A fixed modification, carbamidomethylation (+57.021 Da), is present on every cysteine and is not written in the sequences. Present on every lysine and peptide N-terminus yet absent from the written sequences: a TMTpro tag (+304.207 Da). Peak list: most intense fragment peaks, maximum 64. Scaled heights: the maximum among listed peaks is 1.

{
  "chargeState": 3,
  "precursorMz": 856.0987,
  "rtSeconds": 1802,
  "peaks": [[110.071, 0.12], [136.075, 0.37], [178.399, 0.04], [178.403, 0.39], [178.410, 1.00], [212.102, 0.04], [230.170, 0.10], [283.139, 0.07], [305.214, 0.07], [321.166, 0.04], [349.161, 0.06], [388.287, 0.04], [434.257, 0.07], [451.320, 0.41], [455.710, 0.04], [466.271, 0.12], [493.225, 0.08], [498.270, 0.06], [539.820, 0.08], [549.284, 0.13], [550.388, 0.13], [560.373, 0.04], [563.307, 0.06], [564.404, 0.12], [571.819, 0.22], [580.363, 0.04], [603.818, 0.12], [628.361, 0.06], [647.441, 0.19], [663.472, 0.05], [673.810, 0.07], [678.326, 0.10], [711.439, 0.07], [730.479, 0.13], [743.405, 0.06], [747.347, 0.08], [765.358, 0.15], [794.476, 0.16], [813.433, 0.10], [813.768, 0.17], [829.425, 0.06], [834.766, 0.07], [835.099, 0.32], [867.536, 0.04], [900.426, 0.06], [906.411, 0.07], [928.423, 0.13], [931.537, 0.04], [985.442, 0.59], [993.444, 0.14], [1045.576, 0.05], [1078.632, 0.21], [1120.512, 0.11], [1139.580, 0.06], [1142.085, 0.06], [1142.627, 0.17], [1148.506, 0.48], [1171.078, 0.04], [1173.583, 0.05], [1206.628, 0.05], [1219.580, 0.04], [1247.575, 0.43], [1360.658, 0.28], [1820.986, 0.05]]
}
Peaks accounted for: 110.071 immonium H, 136.075 immonium Y, 212.102 int PN, 305.214 whole tag, 349.161 int PNH, 434.257 b1, 451.320 y1, 466.271 y5-CH4SO++, 498.270 y5++, 549.284 b2, 564.404 y2, 571.819 y7-CH4SO++, 603.818 y7++, 647.441 y3-CH4SO, 678.326 b3, 711.439 y3, 747.347 b4-H2O, 765.358 b4, 794.476 y4-CH4SO, 834.766 precursor-CH4SO+++, 900.426 a5, 928.423 b5, 931.537 y5-CH4SO, 985.442 b6, 1045.576 y6-CH4SO, 1120.512 a7, 1142.627 y7-CH4SO, 1148.506 b7, 1206.628 y7, 1219.580 a8, 1247.575 b8, 1360.658 b9
Best match: EDESYGYVLPNHM[Oxidation]M[Oxidation]LK
P(correct): 0.99
Modified residues: oxidation on M13 and oxidation on M14; Elemental formula: C101[13C]14H178N22[15N]4O35S2; Error: +0.1 ppm; Matched intensity: 57%; Backbone bonds with an ion: 13 of 15; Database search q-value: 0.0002; Organism: Homo sapiens

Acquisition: This sample is of Homo sapiens origin. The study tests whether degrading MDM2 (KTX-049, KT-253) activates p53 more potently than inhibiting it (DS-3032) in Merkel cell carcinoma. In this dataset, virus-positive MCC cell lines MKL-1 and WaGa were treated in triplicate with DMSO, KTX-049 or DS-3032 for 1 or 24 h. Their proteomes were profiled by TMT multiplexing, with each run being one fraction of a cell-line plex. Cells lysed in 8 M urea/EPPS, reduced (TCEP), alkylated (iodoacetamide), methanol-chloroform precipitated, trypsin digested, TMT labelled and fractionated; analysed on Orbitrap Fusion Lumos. The proteins underwent trypsin digestion. The measurements used Orbitrap Fusion Lumos as the mass spectrometer and HCD for fragmentation.